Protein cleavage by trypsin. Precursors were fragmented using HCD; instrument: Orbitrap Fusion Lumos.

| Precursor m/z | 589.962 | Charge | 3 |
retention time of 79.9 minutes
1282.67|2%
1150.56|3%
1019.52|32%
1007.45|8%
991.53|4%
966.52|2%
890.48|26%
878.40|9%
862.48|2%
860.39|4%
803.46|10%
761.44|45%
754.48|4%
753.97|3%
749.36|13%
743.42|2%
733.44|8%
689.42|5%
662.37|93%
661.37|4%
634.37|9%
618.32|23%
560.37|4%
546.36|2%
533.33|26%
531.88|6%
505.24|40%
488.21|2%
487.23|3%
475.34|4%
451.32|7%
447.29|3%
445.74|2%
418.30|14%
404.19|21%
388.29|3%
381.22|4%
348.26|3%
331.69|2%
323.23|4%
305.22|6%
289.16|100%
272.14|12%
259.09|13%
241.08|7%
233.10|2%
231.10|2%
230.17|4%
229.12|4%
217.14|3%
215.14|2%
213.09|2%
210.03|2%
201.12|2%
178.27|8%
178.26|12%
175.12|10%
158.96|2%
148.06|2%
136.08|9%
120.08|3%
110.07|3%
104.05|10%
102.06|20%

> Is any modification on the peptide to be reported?
Yes (a TMTpro tag on the N-terminus and deamidation on N10).

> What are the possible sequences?
(tmtpro)-IDEVEEMLTN(deam)NR - very high, 99%

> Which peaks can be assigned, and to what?
289.16	y2
662.37	b3
761.44	b4
505.24	y4
1019.52	b6
890.48	b5
533.33	b2
618.32	y5
404.19	y3
102.06	immonium E
418.30	b1
749.36	y6
259.09	internal EE
272.14	y2-NH3
104.05	immonium M
175.12	y1
878.40	y7
634.37	a3
1007.45	y8
733.44	a4
241.08	internal EE-H2O
305.22	cleaved tag
229.12	internal EV
991.53	a6
860.39	y7-H2O
1150.56	b7
487.23	y4-H2O
862.48	a5
488.21	y4-NH3
743.42	b4-H2O
215.14	internal LT
231.10	internal EE-CO
201.12	internal EV-CO

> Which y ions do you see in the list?
y1, y2, y3, y4, y5, y6, y7 and y8.

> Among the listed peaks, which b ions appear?
b1, b2, b3, b4, b5, b6 and b7.